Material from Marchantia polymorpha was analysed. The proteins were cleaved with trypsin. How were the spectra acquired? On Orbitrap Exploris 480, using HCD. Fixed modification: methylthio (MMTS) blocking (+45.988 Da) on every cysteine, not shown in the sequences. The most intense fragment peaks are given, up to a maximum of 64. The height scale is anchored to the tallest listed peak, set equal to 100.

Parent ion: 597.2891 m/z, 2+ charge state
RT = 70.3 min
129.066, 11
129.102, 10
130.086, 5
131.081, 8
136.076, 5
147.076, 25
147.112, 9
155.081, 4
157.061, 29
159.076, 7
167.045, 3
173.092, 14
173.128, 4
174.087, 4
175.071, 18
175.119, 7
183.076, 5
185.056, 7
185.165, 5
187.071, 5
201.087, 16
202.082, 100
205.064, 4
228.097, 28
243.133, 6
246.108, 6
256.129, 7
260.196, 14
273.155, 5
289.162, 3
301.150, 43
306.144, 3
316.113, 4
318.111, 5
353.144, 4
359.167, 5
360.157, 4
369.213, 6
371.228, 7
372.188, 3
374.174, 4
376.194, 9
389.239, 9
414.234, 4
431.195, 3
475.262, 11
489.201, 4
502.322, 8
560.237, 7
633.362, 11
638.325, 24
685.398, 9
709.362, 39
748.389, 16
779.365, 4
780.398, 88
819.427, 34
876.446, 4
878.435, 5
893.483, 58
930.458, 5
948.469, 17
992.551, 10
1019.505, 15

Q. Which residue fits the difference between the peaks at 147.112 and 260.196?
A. The observed gap, 113.084, agrees with the residue mass of leucine or isoleucine (L/I), 113.084.

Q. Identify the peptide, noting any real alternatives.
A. SSAEADMLELK (confident)

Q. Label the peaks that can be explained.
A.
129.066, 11 [?]
129.102, 10 [y1-H2O+]
130.086, 5 [y1-NH3+]
131.081, 8 [?]
136.076, 5 [?]
147.076, 25 [a2+]
147.112, 9 [y1+]
155.081, 4 [?]
157.061, 29 [b2-H2O+]
159.076, 7 [?]
167.045, 3 [?]
173.092, 14 [?]
173.128, 4 [?]
174.087, 4 [?]
175.071, 18 [b2+]
175.119, 7 [?]
183.076, 5 [?]
185.056, 7 [?]
185.165, 5 [?]
187.071, 5 [?]
201.087, 16 [?]
202.082, 100 [?]
205.064, 4 [?]
228.097, 28 [b3-H2O+]
243.133, 6 [?]
246.108, 6 [b3+]
256.129, 7 [?]
260.196, 14 [y2+]
273.155, 5 [?]
289.162, 3 [?]
301.150, 43 [?]
306.144, 3 [?]
316.113, 4 [internal EAD]
318.111, 5 [internal ADM]
353.144, 4 [?]
359.167, 5 [?]
360.157, 4 [internal DML]
369.213, 6 [?]
371.228, 7 [y3-H2O+]
372.188, 3 [?]
374.174, 4 [internal MLE]
376.194, 9 [?]
389.239, 9 [y3+]
414.234, 4 [?]
431.195, 3 [internal ADML]
475.262, 11 [?]
489.201, 4 [internal DMLE]
502.322, 8 [y4+]
560.237, 7 [?]
633.362, 11 [y5+]
638.325, 24 [?]
685.398, 9 [?]
709.362, 39 [?]
748.389, 16 [y6+]
779.365, 4 [?]
780.398, 88 [?]
819.427, 34 [y7+]
876.446, 4 [?]
878.435, 5 [?]
893.483, 58 [?]
930.458, 5 [y8-H2O+]
948.469, 17 [y8+]
992.551, 10 [?]
1019.505, 15 [y9+]
Further peaks fit a co-eluting peptide: SNVIAAYVSGGR/2 at m/z 597.32, with y1+ 175.119, b2+ 202.082, y3+ 289.162, b3+ 301.150, y4+ 376.194, b4+ 414.234, y5+ 475.262, y6+ 638.325, y7+ 709.362, y8+ 780.398, y9+ 893.483, y10+ 992.551